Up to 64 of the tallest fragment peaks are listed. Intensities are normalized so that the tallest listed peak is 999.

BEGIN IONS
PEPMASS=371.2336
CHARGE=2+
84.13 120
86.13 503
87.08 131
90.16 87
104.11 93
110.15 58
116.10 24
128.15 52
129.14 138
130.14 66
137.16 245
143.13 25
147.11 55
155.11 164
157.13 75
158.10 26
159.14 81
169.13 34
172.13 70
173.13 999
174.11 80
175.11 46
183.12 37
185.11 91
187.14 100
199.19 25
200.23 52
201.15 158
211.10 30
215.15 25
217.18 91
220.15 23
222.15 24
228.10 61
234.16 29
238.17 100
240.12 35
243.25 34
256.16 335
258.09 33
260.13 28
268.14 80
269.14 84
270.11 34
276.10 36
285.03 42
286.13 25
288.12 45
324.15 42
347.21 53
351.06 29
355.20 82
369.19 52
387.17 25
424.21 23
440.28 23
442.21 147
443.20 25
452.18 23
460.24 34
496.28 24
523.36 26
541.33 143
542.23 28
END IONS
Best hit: SLVSVTK[Label:13C(6)15N(2)]
P(correct): 99%
Modified residues: a heavy SILAC label on K7
Calculated monoisotopic mass: 740.4524 Da
Precursor mass error: +0.4 ppm
Intensity explained: 55%
Order not shown by the fragments: S1-L2
Assigned peaks: 173.13 a2 | 86.13 immonium L/I | 256.16 y2 | 137.16 y1-H2O | 155.11 y1 | 201.15 b2 | 442.21 y4 | 541.33 y5 | 238.17 y2-H2O | 355.20 y3 | 369.19 b4-H2O | 183.12 b2-H2O | 542.23 y5 isotope | 523.36 y5-H2O | 443.20 y4 isotope | 387.17 b4 | 424.21 y4-H2O

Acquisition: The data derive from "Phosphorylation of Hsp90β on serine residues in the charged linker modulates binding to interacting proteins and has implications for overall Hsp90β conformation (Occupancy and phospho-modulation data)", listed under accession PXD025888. The sample derives from Homo sapiens. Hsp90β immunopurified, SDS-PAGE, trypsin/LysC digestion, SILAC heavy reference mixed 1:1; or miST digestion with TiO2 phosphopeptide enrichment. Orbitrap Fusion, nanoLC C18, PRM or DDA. Mass spectrometer used: Orbitrap Fusion. The fragment scans are low resolution (about ±0.5 m/z).